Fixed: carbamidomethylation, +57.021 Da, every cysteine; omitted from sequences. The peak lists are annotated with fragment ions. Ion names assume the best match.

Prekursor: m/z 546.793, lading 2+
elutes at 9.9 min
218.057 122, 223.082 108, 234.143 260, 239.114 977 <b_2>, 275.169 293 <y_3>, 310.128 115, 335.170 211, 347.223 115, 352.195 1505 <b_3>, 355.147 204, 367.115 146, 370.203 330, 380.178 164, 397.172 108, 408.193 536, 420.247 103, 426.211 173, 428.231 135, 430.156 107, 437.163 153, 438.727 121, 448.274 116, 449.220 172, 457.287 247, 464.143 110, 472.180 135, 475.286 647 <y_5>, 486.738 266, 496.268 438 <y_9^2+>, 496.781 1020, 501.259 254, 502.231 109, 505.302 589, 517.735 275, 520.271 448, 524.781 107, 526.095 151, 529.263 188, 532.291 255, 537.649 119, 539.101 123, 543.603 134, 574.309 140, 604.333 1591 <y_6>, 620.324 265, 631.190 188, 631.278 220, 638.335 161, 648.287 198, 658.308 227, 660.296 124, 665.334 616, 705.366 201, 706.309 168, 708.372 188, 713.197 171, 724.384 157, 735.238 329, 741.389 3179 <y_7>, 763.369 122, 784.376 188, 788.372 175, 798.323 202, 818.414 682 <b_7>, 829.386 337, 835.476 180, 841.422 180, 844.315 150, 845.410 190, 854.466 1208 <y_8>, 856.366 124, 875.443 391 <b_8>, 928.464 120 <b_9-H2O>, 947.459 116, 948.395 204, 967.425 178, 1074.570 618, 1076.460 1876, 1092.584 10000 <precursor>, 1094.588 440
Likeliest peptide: THIHESLGAK
Reliability: 0.99
PTMs: none | Formula: C47H77N15O15 | Calculated mass: 1091.5724 Da | Share of listed intensity explained: 56% | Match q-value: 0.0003 | Protein: Aminomethyltransferase (gcvT, A0A1M7BDJ6) | Position in protein: 7-16

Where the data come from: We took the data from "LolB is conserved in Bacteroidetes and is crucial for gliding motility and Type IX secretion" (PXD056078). Origin (species): Flavobacterium johnsoniae. Digestion enzyme: trypsin. Instrument = timsTOF Pro.